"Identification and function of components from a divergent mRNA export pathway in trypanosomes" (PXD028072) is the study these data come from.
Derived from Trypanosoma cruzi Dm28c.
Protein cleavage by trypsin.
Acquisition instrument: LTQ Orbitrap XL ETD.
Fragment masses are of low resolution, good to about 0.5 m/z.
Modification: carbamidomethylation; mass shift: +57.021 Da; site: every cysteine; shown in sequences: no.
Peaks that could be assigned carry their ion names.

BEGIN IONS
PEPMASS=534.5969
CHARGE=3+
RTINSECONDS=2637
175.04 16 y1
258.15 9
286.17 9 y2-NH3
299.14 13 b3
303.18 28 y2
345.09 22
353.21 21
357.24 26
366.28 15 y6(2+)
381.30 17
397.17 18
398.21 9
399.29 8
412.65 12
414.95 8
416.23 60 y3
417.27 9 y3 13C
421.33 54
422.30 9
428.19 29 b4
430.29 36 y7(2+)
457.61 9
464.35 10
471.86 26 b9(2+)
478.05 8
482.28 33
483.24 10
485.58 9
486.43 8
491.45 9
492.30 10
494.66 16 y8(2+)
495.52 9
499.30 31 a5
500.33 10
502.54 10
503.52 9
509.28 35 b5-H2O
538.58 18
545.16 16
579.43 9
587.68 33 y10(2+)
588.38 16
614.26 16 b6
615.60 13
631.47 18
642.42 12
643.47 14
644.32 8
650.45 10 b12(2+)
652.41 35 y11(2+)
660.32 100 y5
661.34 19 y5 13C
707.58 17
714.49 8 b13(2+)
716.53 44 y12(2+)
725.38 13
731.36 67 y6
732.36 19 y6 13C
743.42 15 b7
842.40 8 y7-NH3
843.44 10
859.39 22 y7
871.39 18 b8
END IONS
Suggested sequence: GLQEVSEQAEDLQR, probability 99%
Bonds covered: 10 of 13